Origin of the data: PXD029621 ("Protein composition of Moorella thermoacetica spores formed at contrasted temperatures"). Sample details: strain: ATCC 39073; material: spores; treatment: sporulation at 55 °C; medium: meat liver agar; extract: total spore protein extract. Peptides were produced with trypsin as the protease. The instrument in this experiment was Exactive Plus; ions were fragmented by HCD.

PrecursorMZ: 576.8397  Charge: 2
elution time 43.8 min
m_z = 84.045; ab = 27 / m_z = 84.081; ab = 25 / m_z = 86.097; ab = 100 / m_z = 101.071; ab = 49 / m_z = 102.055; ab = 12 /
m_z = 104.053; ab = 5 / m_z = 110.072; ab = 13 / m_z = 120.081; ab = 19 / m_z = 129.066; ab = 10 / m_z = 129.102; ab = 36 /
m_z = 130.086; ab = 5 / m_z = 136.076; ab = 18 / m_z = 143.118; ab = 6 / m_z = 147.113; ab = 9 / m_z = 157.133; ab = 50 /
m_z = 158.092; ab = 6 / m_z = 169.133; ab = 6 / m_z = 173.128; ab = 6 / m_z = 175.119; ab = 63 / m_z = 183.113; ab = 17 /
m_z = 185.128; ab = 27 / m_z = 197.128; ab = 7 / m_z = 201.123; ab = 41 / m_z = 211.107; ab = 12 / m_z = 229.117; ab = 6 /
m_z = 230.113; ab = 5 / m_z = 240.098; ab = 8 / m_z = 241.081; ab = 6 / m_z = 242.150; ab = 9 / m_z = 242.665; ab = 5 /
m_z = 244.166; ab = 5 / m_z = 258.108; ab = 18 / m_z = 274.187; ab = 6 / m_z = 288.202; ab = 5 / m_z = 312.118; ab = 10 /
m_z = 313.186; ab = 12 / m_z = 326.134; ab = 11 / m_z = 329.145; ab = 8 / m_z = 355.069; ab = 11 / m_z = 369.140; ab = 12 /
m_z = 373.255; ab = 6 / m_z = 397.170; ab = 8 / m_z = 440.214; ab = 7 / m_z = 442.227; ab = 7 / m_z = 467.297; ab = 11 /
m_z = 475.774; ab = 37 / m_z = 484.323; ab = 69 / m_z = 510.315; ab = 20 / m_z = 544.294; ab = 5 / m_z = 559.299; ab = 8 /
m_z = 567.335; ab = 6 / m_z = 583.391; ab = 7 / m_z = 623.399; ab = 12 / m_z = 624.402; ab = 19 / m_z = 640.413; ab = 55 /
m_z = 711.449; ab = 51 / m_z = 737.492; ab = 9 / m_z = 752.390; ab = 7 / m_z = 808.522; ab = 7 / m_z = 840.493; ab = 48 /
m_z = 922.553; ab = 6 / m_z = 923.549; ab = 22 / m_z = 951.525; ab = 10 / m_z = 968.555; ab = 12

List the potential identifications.
ALQEAGVPVLR
Probability correct: 0.99

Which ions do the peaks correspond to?
84.05 (imm(E-H2O)), 86.10 (imm(L/I)), 101.07 (imm(Q)), 102.06 (imm(E)), 129.07 (int AG), 157.13 (a2+), 158.09 (y1-NH3+), 169.13 (int VP-CO), 175.12 (y1+), 185.13 (b2+), 197.13 (int VP), 230.11 (int QE-CO), 240.10 (int QE-H2O), 242.15 (int LQ), 258.11 (int QE), 288.20 (y2+), 313.19 (b3+), 329.15 (int QEA), 442.23 (b4+), 467.30 (y4-NH3+), 475.77 (y9-H2O++), 484.32 (y4+), 583.39 (y5+), 640.41 (y6+), 711.45 (y7+), 840.49 (y8+), 951.53 (y9-NH3+), 968.56 (y9+)

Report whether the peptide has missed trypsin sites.
None.